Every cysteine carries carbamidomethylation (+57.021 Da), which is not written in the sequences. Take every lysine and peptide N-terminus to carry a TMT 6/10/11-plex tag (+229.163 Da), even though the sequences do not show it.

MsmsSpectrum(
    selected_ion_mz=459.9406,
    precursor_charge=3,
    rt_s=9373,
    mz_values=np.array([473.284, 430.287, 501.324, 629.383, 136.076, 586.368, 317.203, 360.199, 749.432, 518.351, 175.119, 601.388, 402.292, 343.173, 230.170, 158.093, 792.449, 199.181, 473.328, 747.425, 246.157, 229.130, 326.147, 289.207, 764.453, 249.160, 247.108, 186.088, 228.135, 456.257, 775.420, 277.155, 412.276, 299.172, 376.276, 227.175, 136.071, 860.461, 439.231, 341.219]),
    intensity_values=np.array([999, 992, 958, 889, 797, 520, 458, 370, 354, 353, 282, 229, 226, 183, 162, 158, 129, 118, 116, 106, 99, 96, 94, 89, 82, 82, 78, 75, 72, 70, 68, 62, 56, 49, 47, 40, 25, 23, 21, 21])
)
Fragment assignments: 175.119 (y1 +R); 246.157 (y2 +A); 360.199 (y3 +N); 473.284 (y4 +I); 586.368 (y5 +L); 749.432 (y6 +Y); 317.203 (b1 +S); 430.287 (b2 +L); 501.324 (b3 +A); 629.383 (b4 +Q); 792.449 (b5 +Y); 158.093 (y1-NH3); 229.130 (y2-NH3); 343.173 (y3-NH3); 456.257 (y4-NH3); 860.461 (y7-NH3); 412.276 (b2-H2O); 775.420 (b5-NH3); 289.207 (a1); 402.292 (a2); 473.328 (a3); 601.388 (a4); 764.453 (a5); 186.088 (internal NA); 199.181 (internal LI-CO); 227.175 (internal LI); 228.135 (internal IN); 249.160 (internal YL-CO); 277.155 (internal YL); 299.172 (internal INA); 341.219 (internal LIN); 136.076 (immonium Y); 230.170 (tag ion)
Peptide candidates: {"SLAQYLINAR": "high, 99%"}
Chemical formula: C59[13C]4H105N16[15N]O17
Theoretical neutral mass: 1376.7979 Da
Intensity explained: 92%
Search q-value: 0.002

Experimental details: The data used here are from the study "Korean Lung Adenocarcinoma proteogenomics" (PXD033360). The biological source of the sample is Homo sapiens. Cleavage enzyme: trypsin. Mass spectrometer Q Exactive, fragmentation HCD.